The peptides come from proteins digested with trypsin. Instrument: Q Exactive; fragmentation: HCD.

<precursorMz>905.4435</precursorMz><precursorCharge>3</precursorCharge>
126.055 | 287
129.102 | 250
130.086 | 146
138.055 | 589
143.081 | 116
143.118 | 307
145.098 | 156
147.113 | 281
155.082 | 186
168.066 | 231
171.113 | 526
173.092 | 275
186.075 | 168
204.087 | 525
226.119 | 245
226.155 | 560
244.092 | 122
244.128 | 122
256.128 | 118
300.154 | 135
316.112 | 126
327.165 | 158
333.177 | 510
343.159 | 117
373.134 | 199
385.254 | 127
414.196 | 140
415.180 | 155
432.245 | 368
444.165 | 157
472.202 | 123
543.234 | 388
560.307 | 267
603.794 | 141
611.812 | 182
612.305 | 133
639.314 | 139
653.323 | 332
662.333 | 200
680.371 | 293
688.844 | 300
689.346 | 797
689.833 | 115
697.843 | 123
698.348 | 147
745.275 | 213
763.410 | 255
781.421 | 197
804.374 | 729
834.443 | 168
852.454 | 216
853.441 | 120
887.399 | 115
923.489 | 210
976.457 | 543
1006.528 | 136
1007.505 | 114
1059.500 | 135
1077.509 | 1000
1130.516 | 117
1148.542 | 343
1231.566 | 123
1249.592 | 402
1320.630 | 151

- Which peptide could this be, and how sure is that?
  VAEDGAPKPATNATAATATATN[+0.9840]EQVGEK
Chance of being right: 0.99

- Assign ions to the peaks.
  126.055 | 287 unassigned
129.102 | 250 y1-18
130.086 | 146 y1-17
138.055 | 589 unassigned
143.081 | 116 int AA
143.118 | 307 a2
145.098 | 156 int AT-28
147.113 | 281 y1
155.082 | 186 int AT-18
168.066 | 231 unassigned
171.113 | 526 b2
173.092 | 275 int AT
186.075 | 168 unassigned
204.087 | 525 unassigned
226.119 | 245 int GAP
226.155 | 560 int PK
244.092 | 122 int DGA
244.128 | 122 int ATA
256.128 | 118 unassigned
300.154 | 135 b3
316.112 | 126 int AED
327.165 | 158 unassigned
333.177 | 510 y3
343.159 | 117 unassigned
373.134 | 199 int N[+0.9840]EQ
385.254 | 127 unassigned
414.196 | 140 int EQVG
415.180 | 155 b4
432.245 | 368 y4
444.165 | 157 unassigned
472.202 | 123 b5
543.234 | 388 b6
560.307 | 267 y5
603.794 | 141 unassigned
611.812 | 182 b13(2+)
612.305 | 133 unassigned
639.314 | 139 unassigned
653.323 | 332 b14-18(2+)
662.333 | 200 b14(2+)
680.371 | 293 unassigned
688.844 | 300 b15-18(2+)
689.346 | 797 y6
689.833 | 115 unassigned
697.843 | 123 b15(2+)
698.348 | 147 b15(2+)+i
745.275 | 213 unassigned
763.410 | 255 unassigned
781.421 | 197 unassigned
804.374 | 729 y7
834.443 | 168 unassigned
852.454 | 216 unassigned
853.441 | 120 unassigned
887.399 | 115 y8-18
923.489 | 210 unassigned
976.457 | 543 y9
1006.528 | 136 unassigned
1007.505 | 114 unassigned
1059.500 | 135 y10-18
1077.509 | 1000 y10
1130.516 | 117 unassigned
1148.542 | 343 y11
1231.566 | 123 y12-18
1249.592 | 402 y12
1320.630 | 151 y13

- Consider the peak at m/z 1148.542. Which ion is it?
  m/z 1148.542 is identified as y11, representing the last 11 residues (ATATNEQVGEK), charge 1+.